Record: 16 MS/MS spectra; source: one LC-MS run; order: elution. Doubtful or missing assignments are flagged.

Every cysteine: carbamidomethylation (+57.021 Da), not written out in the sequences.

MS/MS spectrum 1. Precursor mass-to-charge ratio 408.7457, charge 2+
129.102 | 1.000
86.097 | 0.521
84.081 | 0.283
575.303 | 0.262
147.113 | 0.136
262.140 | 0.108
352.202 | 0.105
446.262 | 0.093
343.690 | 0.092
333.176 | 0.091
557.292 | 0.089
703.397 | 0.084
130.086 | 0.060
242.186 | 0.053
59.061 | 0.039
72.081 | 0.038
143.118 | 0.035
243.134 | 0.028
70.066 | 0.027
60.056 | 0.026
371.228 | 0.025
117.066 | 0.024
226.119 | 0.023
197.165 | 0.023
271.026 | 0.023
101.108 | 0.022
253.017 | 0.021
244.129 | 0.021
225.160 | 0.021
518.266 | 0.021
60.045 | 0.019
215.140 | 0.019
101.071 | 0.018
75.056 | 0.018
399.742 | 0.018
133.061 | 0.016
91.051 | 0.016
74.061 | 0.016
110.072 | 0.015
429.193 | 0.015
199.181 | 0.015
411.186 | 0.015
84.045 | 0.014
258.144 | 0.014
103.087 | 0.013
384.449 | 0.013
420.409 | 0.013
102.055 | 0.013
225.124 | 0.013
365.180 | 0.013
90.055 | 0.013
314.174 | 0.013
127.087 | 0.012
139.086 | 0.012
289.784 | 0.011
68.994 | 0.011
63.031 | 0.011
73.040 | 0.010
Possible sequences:
  LKELADK, 0.95
Theoretical neutral mass: 815.4753 Da
Bond coverage: 6 of 6
Residues whose order the peaks leave open: none
Ions assigned: y1 147.11 | y2 262.14 | y3 333.18 | y4 446.26 | y5 575.30 | y6 703.40 | y6^2+ 352.20 | b2 242.19 | b3 371.23 | y1-H2O 129.10 | y1-NH3 130.09 | y2-H2O 244.13 | y5-H2O 557.29 | y6-NH3^2+ 343.69 | b2-NH3 225.16 | parent-H2O^2+ 399.74 | internal EL-CO 215.14 | internal EL-H2O 225.12 | internal EL 243.13 | internal KE 258.14 | E-H2O immonium 84.05 | K-NH3 immonium 84.08 | L/I immonium 86.10 | K immonium 101.11 | E immonium 102.06

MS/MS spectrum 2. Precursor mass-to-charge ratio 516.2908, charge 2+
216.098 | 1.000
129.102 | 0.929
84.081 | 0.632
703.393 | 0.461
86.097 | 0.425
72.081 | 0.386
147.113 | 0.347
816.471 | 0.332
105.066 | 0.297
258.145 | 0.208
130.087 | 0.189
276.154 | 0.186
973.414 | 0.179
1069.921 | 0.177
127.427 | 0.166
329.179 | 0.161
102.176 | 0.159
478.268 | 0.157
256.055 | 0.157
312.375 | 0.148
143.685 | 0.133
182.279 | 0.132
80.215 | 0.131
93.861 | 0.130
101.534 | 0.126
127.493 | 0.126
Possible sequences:
  SQIKEAVEK, 0.80
Ions assigned: y1 147.11 | y2 276.15 | y6 703.39 | y7 816.47 | b2 216.10 | b3 329.18 | y1-H2O 129.10 | y1-NH3 130.09 | y2-H2O 258.15 | V immonium 72.08 | K-NH3 immonium 84.08 | L/I immonium 86.10

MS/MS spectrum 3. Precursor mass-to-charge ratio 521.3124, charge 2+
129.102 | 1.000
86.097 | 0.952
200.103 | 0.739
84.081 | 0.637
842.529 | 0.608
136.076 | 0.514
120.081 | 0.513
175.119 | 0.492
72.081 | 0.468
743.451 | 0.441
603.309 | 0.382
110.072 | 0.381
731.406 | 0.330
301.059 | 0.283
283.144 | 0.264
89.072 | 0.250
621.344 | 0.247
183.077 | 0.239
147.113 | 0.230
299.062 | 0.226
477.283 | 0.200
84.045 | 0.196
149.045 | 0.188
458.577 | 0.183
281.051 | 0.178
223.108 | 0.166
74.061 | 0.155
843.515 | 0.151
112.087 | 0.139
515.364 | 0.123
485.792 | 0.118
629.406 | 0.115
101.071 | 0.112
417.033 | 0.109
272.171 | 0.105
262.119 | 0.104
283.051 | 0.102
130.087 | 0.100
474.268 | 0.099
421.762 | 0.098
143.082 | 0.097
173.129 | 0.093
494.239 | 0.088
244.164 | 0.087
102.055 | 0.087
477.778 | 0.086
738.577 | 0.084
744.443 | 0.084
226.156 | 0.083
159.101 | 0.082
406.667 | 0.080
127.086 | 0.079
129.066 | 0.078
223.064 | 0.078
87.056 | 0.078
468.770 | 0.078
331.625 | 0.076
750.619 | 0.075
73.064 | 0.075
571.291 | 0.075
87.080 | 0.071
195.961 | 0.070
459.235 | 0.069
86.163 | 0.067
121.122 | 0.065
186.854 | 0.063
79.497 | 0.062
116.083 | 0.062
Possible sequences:
  AQVNNLVKR, 0.95
Theoretical neutral mass: 1040.6091 Da
Bond coverage: 6 of 8
Residues whose order the peaks leave open: L6-K8
Ions assigned: y1 175.12 | y4 515.36 | y5 629.41 | y6 743.45 | y7 842.53 | y7^2+ 421.76 | y8^2+ 485.79 | b2 200.10 | y8-NH3^2+ 477.28 | b2-NH3 183.08 | V immonium 72.08 | Q-NH3 immonium 84.05 | K-NH3 immonium 84.08 | L/I immonium 86.10 | N immonium 87.06 | Q immonium 101.07 | R-NH3 immonium 112.09

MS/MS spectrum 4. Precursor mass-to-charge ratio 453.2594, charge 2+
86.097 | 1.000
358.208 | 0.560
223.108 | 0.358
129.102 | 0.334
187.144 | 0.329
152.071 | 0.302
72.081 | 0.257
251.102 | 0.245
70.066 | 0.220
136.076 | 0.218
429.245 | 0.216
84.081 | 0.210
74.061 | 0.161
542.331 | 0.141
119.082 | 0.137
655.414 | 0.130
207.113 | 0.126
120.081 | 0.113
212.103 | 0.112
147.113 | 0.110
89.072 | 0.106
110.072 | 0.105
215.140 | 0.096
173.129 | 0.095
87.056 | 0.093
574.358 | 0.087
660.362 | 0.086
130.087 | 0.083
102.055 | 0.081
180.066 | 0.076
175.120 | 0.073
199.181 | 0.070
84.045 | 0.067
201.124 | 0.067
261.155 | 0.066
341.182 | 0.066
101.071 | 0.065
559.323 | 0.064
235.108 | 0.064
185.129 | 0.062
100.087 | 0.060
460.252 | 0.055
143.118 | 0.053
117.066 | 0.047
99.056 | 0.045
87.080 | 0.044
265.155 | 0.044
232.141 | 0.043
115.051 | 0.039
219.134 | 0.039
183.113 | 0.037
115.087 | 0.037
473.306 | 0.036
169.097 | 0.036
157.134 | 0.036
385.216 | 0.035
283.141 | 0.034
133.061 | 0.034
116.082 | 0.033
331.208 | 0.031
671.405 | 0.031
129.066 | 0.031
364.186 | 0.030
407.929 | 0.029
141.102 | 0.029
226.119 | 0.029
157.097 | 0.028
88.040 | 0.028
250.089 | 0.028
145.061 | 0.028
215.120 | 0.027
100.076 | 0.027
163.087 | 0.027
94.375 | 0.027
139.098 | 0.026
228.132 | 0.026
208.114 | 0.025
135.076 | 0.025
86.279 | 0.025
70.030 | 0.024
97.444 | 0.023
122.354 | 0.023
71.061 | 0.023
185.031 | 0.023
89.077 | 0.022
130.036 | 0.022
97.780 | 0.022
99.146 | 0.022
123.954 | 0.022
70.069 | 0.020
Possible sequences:
  TLVYAGPGK, 0.45
Ions assigned: y1 147.11 | y4 358.21 | y5 429.25 | b2 215.14 | y1-H2O 129.10 | y1-NH3 130.09 | y4-NH3 341.18 | a1 74.06 | a2 187.14 | internal GPG 212.10 | internal AGP 226.12 | internal AGPG 283.14 | P immonium 70.07 | V immonium 72.08 | K-NH3 immonium 84.08 | L/I immonium 86.10 | Y immonium 136.08

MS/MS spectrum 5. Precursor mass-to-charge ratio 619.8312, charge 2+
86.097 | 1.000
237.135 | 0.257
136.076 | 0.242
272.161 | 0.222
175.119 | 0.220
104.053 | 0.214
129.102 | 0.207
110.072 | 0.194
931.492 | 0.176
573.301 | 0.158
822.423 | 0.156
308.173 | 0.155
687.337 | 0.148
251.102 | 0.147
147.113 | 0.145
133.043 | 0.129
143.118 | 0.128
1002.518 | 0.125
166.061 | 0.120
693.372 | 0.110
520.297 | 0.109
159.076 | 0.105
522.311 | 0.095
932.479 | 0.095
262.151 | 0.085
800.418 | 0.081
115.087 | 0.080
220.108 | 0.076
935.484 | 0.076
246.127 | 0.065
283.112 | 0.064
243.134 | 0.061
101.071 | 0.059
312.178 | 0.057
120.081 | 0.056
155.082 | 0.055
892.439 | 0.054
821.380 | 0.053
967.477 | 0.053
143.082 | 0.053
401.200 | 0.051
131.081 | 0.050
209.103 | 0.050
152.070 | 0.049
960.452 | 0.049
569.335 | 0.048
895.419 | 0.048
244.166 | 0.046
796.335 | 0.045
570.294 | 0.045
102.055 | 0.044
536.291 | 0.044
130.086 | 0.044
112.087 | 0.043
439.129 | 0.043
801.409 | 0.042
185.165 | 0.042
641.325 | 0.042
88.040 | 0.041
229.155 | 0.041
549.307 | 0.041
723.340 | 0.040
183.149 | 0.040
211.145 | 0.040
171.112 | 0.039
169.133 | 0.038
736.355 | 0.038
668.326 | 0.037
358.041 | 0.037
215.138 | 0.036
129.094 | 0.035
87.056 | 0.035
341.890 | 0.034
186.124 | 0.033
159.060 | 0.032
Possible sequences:
  VHAPVADTLMGK, 0.65
Ions assigned: y1 147.11 | y5 549.31 | y9 931.49 | y11^2+ 570.29 | b2 237.14 | b3 308.17 | y1-H2O 129.10 | y1-NH3 130.09 | y2-H2O 186.12 | internal ADTL 401.20 | L/I immonium 86.10 | D immonium 88.04 | M immonium 104.05 | H immonium 110.07

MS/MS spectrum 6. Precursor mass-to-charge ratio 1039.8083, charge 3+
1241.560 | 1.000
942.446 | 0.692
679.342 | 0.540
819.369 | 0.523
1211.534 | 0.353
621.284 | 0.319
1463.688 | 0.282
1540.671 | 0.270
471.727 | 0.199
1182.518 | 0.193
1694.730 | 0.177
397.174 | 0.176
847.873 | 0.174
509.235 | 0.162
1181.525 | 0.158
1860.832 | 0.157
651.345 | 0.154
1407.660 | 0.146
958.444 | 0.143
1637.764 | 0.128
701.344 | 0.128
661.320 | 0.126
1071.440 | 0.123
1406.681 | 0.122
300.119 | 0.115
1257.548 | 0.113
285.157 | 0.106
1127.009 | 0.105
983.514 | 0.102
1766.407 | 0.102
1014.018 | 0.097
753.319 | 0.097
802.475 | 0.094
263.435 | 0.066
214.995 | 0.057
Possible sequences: unidentified

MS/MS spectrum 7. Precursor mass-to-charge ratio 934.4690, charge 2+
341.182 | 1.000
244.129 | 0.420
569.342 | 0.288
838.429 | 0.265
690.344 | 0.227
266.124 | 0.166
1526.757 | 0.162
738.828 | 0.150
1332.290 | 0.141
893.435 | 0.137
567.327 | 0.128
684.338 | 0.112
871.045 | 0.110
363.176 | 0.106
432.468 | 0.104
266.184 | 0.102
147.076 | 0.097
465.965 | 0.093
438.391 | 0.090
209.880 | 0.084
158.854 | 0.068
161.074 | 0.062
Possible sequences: none found

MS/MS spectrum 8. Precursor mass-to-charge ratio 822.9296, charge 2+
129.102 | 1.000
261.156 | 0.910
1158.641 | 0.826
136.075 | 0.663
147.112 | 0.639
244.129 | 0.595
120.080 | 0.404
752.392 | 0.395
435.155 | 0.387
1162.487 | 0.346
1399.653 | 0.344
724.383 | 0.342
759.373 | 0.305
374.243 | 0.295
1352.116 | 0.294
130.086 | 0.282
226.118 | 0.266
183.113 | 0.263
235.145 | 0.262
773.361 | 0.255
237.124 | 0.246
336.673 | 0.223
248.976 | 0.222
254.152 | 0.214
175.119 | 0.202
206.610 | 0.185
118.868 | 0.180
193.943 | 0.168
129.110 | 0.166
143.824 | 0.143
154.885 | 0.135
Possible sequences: unassigned

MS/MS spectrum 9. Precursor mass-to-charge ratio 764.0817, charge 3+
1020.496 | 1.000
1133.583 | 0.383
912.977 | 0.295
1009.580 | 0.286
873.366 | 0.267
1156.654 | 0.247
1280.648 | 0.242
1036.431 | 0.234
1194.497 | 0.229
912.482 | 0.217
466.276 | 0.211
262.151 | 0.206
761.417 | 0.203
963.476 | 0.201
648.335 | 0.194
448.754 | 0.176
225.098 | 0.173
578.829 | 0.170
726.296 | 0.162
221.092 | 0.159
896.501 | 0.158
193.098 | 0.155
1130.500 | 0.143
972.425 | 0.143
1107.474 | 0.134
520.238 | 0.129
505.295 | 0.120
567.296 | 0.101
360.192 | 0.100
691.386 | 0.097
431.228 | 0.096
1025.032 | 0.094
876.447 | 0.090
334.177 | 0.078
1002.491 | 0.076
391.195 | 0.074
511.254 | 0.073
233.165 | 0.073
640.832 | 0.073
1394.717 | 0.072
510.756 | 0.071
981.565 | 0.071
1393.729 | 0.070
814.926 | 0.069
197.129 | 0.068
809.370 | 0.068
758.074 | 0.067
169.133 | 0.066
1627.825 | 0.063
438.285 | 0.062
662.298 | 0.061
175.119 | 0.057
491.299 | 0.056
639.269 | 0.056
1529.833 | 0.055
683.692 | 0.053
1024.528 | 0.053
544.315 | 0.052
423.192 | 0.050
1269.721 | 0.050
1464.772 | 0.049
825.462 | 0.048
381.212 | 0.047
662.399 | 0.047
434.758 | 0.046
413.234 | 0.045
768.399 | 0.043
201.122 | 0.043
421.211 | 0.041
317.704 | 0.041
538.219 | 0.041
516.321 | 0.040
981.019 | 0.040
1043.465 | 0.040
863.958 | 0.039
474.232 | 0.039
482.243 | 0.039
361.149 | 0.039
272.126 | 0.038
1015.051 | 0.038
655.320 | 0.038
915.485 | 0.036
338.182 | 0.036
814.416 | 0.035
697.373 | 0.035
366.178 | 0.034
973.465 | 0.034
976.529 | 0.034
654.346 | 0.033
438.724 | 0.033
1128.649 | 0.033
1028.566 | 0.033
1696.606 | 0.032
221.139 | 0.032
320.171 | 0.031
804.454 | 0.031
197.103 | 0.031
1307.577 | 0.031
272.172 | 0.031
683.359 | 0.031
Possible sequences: unassigned
Seems to contain ions of: KISHPVYALFIGSDIKEESR (3+), giving y1 175.12 | y2 262.15 | y3 391.20 | b4 466.28 | y4 520.24 | y5 648.34 | b6 662.40 | y6 761.42 | b7 825.46 | y7 876.45 | b8 896.50 | y8 963.48 | b9 1009.58 | y9 1020.50 | y10 1133.58 | b10 1156.65 | y11 1280.65 | y12 1393.73 | y13 1464.77 | y14 1627.83

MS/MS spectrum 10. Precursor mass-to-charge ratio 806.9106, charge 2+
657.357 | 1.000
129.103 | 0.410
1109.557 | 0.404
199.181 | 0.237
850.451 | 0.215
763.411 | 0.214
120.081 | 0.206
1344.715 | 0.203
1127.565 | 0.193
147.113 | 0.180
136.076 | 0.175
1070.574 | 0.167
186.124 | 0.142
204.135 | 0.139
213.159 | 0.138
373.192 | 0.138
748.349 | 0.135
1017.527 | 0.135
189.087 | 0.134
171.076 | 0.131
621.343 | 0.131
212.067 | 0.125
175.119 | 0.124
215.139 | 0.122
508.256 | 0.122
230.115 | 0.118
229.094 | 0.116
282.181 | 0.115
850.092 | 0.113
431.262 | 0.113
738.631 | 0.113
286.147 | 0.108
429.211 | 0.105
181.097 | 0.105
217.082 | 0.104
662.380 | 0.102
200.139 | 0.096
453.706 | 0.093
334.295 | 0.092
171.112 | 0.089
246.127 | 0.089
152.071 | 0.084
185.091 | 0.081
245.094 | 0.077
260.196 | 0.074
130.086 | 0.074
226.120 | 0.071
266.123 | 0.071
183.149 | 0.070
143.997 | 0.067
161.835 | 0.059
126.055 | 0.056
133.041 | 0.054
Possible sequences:
  NNNTVNWIPENIGK, 0.90
Theoretical neutral mass: 1611.8005 Da
Bond coverage: 6 of 13
Residues whose order the peaks leave open: N3-V5, N6-I8, P9-E10, N11-I12
Ions assigned: y1 147.11 | y2 204.14 | y4 431.26 | y6 657.36 | y9 1070.57 | b2 229.09 | y1-H2O 129.10 | y1-NH3 130.09 | y2-H2O 186.12 | b2-NH3 212.07 | internal NNTV 429.21

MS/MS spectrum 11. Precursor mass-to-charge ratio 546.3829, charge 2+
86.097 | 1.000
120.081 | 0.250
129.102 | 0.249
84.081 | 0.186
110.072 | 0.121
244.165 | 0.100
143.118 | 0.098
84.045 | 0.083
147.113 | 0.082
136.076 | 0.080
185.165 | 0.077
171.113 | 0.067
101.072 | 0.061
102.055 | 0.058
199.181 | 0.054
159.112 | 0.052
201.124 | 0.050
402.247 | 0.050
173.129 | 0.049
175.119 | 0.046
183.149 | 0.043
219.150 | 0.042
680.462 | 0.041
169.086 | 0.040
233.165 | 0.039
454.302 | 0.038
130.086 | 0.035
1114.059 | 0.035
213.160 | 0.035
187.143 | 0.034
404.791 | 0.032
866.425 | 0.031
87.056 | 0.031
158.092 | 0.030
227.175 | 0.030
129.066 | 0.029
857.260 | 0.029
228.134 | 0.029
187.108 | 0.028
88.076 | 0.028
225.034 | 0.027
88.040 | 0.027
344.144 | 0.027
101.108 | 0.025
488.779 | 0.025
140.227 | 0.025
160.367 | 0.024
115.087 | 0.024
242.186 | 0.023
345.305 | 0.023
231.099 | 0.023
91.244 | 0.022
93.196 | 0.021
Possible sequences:
  AVLKLLPLPK, 0.85
Theoretical neutral mass: 1090.7478 Da
Bond coverage: 5 of 9
Residues whose order the peaks leave open: A1-V2, K4-L6, P7-L8
Ions assigned: y1 147.11 | y2 244.17 | y4 454.30 | y7^2+ 404.79 | b2 171.11 | y1-H2O 129.10 | y1-NH3 130.09 | a2 143.12 | K-NH3 immonium 84.08 | L/I immonium 86.10 | K immonium 101.11

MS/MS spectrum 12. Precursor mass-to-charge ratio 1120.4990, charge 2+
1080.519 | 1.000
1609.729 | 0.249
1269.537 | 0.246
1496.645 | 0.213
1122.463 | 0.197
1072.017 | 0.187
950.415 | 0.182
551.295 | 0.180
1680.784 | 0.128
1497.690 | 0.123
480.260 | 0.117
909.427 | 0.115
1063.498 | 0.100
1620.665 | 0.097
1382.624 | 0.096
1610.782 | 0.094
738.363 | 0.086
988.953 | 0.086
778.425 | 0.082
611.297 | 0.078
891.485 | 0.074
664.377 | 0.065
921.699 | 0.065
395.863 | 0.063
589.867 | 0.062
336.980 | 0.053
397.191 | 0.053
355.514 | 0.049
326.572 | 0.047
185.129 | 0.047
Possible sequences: unidentified

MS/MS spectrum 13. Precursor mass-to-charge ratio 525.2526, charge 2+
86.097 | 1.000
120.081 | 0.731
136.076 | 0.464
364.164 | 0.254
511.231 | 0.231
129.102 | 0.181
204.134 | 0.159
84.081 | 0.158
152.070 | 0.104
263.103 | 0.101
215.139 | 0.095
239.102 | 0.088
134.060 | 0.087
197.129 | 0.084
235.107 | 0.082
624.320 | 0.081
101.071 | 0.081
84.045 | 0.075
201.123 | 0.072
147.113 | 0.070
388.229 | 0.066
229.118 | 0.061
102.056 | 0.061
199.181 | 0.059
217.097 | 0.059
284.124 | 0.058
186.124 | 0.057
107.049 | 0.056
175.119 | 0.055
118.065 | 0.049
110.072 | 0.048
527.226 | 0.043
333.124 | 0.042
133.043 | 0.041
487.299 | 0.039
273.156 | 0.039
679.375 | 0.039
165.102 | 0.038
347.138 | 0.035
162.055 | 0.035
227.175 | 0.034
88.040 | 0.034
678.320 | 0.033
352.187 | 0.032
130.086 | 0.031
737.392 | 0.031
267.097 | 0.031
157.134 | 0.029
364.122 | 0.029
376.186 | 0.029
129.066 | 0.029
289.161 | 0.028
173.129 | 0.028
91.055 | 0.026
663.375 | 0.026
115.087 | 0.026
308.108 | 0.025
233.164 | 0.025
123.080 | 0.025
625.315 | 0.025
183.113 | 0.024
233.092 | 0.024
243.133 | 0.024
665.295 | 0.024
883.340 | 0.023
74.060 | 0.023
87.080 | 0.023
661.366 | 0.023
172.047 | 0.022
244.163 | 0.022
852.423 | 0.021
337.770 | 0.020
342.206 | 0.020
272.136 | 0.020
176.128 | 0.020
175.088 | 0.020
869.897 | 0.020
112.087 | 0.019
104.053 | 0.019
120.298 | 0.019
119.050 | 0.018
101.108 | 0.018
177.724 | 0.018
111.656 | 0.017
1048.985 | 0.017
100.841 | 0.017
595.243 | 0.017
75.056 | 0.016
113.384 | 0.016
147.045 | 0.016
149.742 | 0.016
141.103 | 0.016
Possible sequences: unknown

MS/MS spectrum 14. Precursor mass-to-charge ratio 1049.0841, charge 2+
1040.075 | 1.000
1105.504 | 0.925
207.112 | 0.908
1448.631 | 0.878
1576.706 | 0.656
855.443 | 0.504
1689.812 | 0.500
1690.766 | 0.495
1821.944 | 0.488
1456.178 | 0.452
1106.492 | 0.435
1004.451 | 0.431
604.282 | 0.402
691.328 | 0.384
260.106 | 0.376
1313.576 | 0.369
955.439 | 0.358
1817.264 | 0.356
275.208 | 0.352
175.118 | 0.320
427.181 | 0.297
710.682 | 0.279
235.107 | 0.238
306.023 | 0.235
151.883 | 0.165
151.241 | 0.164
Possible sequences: none found

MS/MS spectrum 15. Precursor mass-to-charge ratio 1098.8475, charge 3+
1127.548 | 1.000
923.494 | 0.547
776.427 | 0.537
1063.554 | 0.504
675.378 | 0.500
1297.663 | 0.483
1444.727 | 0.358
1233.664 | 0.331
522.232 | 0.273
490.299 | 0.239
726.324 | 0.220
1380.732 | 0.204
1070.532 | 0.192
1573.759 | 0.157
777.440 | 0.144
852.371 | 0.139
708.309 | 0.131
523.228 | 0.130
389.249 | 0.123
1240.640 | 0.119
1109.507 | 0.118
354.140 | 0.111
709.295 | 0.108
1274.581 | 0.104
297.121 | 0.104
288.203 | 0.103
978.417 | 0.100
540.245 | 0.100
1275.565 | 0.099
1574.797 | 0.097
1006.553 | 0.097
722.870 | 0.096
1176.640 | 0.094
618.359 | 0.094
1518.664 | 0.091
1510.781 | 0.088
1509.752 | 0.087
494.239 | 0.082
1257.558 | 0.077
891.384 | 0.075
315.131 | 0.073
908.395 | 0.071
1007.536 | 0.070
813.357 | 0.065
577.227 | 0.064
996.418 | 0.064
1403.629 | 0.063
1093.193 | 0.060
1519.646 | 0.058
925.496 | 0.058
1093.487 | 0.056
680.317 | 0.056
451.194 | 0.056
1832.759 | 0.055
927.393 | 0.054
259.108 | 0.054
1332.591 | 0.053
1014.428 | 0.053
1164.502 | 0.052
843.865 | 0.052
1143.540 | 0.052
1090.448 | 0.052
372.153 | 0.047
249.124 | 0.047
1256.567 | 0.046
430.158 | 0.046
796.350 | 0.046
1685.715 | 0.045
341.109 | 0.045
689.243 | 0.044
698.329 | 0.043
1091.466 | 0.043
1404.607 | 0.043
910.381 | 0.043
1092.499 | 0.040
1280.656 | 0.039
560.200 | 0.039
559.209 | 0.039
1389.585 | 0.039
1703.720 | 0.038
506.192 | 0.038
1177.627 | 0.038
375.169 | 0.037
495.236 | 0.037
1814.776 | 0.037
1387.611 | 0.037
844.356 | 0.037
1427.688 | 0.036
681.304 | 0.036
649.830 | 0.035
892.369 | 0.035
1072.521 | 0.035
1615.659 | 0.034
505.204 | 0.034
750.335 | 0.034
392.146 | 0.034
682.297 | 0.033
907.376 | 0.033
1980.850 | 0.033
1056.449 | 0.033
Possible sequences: no peptide assigned

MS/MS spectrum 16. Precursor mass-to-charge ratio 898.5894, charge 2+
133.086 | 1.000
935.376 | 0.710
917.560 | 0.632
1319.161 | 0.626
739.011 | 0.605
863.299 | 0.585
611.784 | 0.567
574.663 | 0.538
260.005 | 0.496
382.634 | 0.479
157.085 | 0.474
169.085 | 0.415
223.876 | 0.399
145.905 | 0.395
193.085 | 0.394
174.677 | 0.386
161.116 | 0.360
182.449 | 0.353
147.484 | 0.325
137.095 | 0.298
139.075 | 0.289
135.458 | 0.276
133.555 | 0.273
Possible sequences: no reliable match

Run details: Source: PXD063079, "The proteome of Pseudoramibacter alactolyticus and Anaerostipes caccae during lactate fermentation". The study covers Anaerostipes caccae and Pseudoramibacter alactolyticus. Sample conditions: material: cells; time: mid-exponential phase. Proteolysis was carried out with trypsin. Fragmentation by HCD; spectra measured on Q Exactive.